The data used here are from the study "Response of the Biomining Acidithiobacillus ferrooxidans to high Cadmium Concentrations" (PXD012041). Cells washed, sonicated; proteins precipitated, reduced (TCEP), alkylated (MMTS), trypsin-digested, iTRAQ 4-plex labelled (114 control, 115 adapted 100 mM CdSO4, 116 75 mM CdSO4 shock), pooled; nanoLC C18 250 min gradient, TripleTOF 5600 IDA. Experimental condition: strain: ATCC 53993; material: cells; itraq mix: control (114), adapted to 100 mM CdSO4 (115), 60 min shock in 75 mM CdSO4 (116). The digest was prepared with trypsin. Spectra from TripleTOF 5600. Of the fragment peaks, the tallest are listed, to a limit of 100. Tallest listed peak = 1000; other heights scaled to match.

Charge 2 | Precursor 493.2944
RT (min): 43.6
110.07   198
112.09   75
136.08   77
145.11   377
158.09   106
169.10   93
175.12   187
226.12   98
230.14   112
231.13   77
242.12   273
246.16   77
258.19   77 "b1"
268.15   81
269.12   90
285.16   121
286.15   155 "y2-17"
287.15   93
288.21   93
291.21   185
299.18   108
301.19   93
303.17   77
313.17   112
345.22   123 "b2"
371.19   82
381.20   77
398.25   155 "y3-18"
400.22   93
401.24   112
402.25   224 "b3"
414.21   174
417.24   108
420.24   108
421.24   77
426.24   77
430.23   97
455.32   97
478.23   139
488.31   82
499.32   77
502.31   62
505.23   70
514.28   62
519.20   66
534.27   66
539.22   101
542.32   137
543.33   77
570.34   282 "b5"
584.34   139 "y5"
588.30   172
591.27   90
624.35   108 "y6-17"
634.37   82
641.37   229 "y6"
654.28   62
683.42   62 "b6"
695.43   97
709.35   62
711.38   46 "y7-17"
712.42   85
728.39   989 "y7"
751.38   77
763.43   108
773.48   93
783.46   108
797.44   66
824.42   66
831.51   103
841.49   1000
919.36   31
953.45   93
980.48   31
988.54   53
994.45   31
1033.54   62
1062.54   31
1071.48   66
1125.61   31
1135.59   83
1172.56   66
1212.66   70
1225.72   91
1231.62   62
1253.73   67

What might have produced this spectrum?
[iTRAQ4plex]-ISGPAIQR (99%)

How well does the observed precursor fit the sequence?
m/z calculated: 493.2992. Resulting error: -9.7 ppm.

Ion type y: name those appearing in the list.
y5, y6 and y7.

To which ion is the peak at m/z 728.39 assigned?
m/z 728.39: y7, the last 7 residues (SGPAIQR), charge 1+.

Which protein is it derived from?
Phosphate starvation-inducible protein PhoH (A4H96_00120, A0A179BPA9), residues 200 to 207 (other genes whose proteins hold it: 1).